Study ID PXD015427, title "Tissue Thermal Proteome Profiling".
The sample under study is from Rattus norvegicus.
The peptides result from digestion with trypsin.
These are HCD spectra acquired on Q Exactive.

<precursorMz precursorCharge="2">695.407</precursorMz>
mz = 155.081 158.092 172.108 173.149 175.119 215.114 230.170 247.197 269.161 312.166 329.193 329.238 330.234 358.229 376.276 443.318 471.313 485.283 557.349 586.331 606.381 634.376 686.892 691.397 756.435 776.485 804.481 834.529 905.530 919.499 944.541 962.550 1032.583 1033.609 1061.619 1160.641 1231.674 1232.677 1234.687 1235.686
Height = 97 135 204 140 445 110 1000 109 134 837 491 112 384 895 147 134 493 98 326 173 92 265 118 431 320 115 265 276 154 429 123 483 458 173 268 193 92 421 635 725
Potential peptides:
- (tmt)-QLYGITGVPGR [99%]
Explained intensity: 70%; Bonds covered: 9 of 10; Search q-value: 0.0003; Precursor neutral mass: 1388.799 Da; Residues the ladder does not order: P9-G10
Fragment annotation: int. PG = 155.081 | y1-17 = 158.092 | y1 = 175.119 | y2-17 = 215.114 | tag ion = 230.170 | y3-17 = 312.166 | y3 = 329.193 | a1 = 330.234 | b1 = 358.229 | a2 = 443.318 | b2 = 471.313 | y5 = 485.283 | y6 = 586.331 | a3 = 606.381 | b3 = 634.376 | precursor-17^2 = 686.892 | b4 = 691.397 | y8 = 756.435 | a5 = 776.485 | b5 = 804.481 | b6 = 905.530 | y9 = 919.499 | b7-18 = 944.541 | b7 = 962.550 | y10 = 1032.583 | b8 = 1061.619